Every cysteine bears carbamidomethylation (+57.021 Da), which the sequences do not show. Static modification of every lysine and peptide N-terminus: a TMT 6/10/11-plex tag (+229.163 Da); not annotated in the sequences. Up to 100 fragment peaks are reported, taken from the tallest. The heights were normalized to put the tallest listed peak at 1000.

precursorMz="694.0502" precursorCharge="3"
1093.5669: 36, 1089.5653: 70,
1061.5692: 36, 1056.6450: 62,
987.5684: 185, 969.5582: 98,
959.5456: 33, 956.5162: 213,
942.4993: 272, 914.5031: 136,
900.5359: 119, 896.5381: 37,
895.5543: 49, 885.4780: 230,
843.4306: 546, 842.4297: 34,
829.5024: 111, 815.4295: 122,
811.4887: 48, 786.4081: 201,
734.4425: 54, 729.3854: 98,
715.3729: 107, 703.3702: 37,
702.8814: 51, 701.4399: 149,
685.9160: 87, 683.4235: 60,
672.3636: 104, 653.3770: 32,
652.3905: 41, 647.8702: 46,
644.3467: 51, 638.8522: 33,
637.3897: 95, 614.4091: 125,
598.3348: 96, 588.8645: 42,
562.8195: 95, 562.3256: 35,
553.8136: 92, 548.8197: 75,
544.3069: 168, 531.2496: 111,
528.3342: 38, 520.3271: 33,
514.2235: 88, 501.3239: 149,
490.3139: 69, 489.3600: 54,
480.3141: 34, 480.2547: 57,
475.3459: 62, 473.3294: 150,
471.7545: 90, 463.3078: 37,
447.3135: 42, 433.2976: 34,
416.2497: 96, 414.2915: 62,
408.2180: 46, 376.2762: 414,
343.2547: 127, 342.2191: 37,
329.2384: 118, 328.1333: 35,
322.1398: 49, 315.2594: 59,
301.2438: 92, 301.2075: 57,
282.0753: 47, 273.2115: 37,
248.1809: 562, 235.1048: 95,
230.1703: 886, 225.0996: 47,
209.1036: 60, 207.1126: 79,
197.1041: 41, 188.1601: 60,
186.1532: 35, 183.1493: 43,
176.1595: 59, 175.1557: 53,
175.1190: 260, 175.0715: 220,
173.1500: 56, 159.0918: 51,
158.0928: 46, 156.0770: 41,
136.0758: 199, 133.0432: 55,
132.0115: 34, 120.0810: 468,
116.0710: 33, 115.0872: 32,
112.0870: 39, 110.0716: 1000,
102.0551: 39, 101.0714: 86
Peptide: ALSLSQASHAVAALPSGDR
Est. probability: 99%
Alternatives: none
Mods: only the fixed ones | Chemical formula: C86[13C]4H151N26[15N]O29 | Precursor mass error: +0.6 ppm | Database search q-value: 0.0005 | Protein match: E3 ubiquitin-protein ligase TRIM56 (TRIM56, Q9BRZ2) | Organism: Homo sapiens | Residues whose order the peaks leave open: A13-L14, P15-D18
Ions assigned:
175.1190: y1 +R
531.2496: y5
715.3729: y7 +AL
786.4081: y8 +A
885.4780: y9 +V
956.5162: y10 +A
1093.5669: y11 +H
301.2075: b1 +A
414.2915: b2 +L
501.3239: b3 +S
614.4091: b4 +L
701.4399: b5 +S
829.5024: b6 +Q
900.5359: b7 +A
987.5684: b8 +S
562.8195: b9(2+) +H
598.3348: b10(2+) +A
647.8702: b11(2+) +V
158.0928: y1-NH3
514.2235: y5-NH3
683.4235: b5-H2O
811.4887: b6-H2O
969.5582: b8-H2O
553.8136: b9-H2O(2+)
273.2115: a1
473.3294: a3
101.0714: imm. Q
110.0716: imm. H
112.0870: imm. R-NH3
230.1703: cleaved tag

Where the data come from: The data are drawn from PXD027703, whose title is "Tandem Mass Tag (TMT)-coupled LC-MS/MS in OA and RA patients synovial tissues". This one is from Homo sapiens. Conditions of this sample: run type: fraction series; material: synovial tissue; mixed groups: rheumatoid arthritis pools and osteoarthritis pools; extract: high pH reversed-phase peptide fraction. Digestion: trypsin. Spectra were acquired by HCD fragmentation; the instrument was Q Exactive.